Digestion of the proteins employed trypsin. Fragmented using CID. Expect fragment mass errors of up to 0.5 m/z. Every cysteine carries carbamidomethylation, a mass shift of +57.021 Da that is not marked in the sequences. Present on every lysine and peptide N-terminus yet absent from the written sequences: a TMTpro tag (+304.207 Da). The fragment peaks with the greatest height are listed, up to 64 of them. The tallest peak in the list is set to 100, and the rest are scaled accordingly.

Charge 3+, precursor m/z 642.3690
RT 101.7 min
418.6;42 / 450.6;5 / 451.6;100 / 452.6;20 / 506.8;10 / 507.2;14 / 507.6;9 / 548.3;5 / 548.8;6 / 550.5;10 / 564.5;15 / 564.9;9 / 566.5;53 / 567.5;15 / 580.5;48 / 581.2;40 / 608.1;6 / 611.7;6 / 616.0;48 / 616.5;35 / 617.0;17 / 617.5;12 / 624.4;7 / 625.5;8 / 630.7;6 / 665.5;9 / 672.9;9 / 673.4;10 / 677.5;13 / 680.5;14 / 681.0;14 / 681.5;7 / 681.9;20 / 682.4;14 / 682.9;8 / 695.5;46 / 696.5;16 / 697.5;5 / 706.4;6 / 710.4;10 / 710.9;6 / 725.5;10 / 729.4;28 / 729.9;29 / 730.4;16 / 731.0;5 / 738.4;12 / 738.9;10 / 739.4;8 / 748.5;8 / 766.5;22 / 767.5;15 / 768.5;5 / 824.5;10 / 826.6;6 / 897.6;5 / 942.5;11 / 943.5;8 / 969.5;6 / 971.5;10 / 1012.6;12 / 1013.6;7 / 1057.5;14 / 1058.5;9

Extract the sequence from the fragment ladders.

The 3+ precursor ion, m/z 642.3690, has neutral mass 1924.085 Da.

Series: y; read from: C-terminus; start: water plus a proton (19.018):
y1 451.6: +432.6 = K(+304.21)
y2 566.5: +114.9 = D
y3 695.5: +129.0 = E
y4 766.5: +71.0 = A
Remainder from the last y ion to MH+: 1158.6 = a gap of unknown composition

b ladder, starting at 1.007 for a proton, read from the N-terminus:
b1 418.6: +417.6 = L/I with the terminal +304.21
b? 725.5: +306.9 = perhaps C(+57.02) + F, or C(+57.02) + M(+15.99) (order unknown)
b? 826.6: +101.1 = T
b? 897.6: +71.0 = A
b? 1012.6: +115.0 = D

b 1012.6 plus y 766.5 differs from the neutral mass plus two protons by 147.0 = F

From these steps alone: L<306.9>TADFAEDK. L stands for leucine or isoleucine, which have the same mass.

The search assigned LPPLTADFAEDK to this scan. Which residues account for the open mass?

The gap of 306.9 is PPL, calculated 307.190.
Calculated mass 1924.080 Da; observed 1924.085 Da.

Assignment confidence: 0.99
Peaks accounted for:
451.6: y1+
566.5: y2+
616.0: b9++
580.5: b8++
695.5: y3+
418.6: b1+
766.5: y4+
452.6: y1+ M+1
696.5: y3+ M+1
567.5: y2+ M+1
507.2: b7++
680.5: b10++
677.5: y3-H2O+
1012.6: b7+
550.5: y7++
725.5: b4+
748.5: y4-H2O+
1013.6: b7+ M+1
826.6: b5+
897.6: b6+